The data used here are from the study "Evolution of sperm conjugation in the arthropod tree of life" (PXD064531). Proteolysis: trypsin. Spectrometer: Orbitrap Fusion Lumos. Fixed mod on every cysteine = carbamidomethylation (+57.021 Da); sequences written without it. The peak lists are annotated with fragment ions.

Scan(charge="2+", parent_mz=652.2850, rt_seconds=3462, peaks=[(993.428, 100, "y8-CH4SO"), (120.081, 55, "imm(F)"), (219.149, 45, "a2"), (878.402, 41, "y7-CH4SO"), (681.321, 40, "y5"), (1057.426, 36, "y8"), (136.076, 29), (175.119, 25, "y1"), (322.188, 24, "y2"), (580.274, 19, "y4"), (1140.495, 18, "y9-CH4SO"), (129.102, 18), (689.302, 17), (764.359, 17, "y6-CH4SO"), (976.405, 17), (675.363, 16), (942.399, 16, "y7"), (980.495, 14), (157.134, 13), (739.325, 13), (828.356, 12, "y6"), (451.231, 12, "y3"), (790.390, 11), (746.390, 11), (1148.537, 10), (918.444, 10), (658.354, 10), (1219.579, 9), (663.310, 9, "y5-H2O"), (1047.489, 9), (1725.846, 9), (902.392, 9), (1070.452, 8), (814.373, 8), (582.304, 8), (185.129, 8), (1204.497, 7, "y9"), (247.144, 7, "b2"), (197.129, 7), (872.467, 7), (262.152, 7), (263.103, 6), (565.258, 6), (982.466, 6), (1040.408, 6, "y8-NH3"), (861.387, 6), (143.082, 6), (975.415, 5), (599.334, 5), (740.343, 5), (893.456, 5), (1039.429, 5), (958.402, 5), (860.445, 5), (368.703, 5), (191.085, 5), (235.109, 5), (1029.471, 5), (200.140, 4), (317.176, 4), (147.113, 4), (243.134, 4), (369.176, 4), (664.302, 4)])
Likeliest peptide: VFDNM[Oxidation]TEEFR [confident]
Theoretical neutral mass: 1302.5551 Da; Precursor error: +0.3 ppm; Share of listed intensity explained: 56%; Bonds covered: 9 of 9; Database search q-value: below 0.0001; Source protein: Cytosol aminopeptidase (g.14109, A0A1B6FE83); Residues: 90-99; Neutral mass: 1302.555 Da; Residues whose order the peaks leave open: none